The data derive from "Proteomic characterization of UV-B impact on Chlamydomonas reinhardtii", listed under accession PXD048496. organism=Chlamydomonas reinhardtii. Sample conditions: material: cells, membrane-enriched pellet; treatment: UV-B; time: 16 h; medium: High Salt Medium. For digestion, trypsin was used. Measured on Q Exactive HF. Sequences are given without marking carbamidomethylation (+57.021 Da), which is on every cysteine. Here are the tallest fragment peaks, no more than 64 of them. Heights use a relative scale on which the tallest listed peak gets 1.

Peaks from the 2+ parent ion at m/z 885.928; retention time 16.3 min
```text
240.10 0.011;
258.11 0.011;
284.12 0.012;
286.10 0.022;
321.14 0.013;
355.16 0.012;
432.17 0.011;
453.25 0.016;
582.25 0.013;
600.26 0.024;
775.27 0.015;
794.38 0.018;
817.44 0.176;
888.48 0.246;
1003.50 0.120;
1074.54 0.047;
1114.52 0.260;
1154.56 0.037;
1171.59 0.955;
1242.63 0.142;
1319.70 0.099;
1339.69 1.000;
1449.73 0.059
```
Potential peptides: {"SSEQPAPADAPETLTTR": "highly likely, 90%"}
PTMs: none
Elemental formula: C73H119N21O30
Matched intensity: 87%
Protein match: Chlorophyll a-b binding protein, chloroplastic (CHLRE_02g110750v5, A0A2K3E2Y8)
Residues: 60-76
Protein's organism: Chlamydomonas reinhardtii
Neutral mass: 1769.841 Da
Residues the ladder does not order: S1-Q4, P11-R17
Assignments: internal EQ-18 at 240.10; internal EQ at 258.11; internal PAD at 284.12; b3-18 at 286.10; internal EQP at 355.16; b4 at 432.17; b6-18 at 582.25; b6 at 600.26; y7 at 817.44; y8 at 888.48; y9 at 1003.50; y10 at 1074.54; y11-17 at 1154.56; y11 at 1171.59; y12 at 1242.63; y13 at 1339.69; y14-18 at 1449.73